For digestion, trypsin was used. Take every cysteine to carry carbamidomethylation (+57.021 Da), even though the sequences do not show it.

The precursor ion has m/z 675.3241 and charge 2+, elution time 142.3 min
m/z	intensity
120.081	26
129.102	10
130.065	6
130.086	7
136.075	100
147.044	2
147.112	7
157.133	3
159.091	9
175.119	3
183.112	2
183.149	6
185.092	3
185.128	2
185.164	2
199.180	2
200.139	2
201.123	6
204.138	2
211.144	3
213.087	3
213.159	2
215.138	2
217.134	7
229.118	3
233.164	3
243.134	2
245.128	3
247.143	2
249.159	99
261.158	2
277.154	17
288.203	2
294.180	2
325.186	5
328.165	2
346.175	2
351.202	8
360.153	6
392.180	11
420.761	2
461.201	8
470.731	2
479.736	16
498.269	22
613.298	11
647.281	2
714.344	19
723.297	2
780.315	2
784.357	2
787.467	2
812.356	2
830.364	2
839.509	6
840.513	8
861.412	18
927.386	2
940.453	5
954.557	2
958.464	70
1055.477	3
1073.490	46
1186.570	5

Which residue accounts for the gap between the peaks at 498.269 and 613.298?
The gap comes to 115.029. The residue that fits is aspartate (D), residue mass 115.027.

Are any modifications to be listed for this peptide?
Yes. What should be reported: deamidation on N3.

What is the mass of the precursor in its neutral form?
Neutral mass: 1348.634 Da; formula: (m/z − 1.00728) × 2.

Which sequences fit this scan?
YIN(+0.98)PFTDFGFK
Confidence: 0.99
Lower-ranked matches: nothing close

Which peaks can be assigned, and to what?
120.081 imm. F, 129.102 y1-H2O, 130.086 y1-NH3, 136.075 imm. Y, 147.112 y1, 185.092 internal N(+0.98)P-CO, 201.123 internal IN(+0.98)-CO, 213.087 internal N(+0.98)P, 217.134 internal PF-CO, 229.118 internal IN(+0.98), 245.128 internal PF, 249.159 a2, 277.154 b2, 294.180 y2, 328.165 internal PFT-H2O, 346.175 internal PFT, 351.202 y3, 360.153 internal N(+0.98)PF, 392.180 b3, 461.201 internal N(+0.98)PFT, 470.731 y8-H2O 2+, 479.736 y8 2+, 498.269 y4, 613.298 y5, 714.344 y6, 861.412 y7, 940.453 y8-H2O, 958.464 y8, 1055.477 y9-H2O, 1073.490 y9, 1186.570 y10

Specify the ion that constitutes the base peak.
The peak at m/z 136.075 is assigned to imm. Y, which represents the immonium ion of tyrosine.

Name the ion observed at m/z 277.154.
That's b2 at m/z 277.154, in other words the first 2 residues (YI), charge 1+.

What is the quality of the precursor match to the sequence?
From the calculated m/z, 675.3243, an error of -0.2 ppm follows.

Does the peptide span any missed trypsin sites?
There are none.